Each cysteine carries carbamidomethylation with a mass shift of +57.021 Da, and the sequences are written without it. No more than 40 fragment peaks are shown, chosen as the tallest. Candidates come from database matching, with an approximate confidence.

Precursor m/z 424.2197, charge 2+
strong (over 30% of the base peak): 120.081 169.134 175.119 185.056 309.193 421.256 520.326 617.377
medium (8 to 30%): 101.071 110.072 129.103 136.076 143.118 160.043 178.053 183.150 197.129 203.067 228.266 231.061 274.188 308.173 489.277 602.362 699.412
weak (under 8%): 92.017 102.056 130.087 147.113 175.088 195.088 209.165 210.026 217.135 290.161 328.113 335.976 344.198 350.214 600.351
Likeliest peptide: DDPVFVR (confidence 98%)
PTMs: none; Elemental formula: C38H58N10O12; Mass error: +1.5 ppm; Cleavages seen: 5 of 6; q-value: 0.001; Observed mass: 846.425 Da; Residues the ladder does not order: none
Labelled peaks: y3 (421.256) | y5 (617.377) | y4 (520.326) | int(PV-CO) (169.134) | y5 2+ (309.193) | immonium F (120.081) | y1 (175.119) | int(PV) (197.129) | a2 (203.067) | y2 (274.188) | b2 (231.061) | b3 (328.113) | int(PVF) (344.198) | y5-NH3 (600.351)

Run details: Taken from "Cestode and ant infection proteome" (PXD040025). The biological material was derived from Temnothorax nylanderi. Cleaved with trypsin. MS instrument: Q Exactive HF | fragmentation: HCD.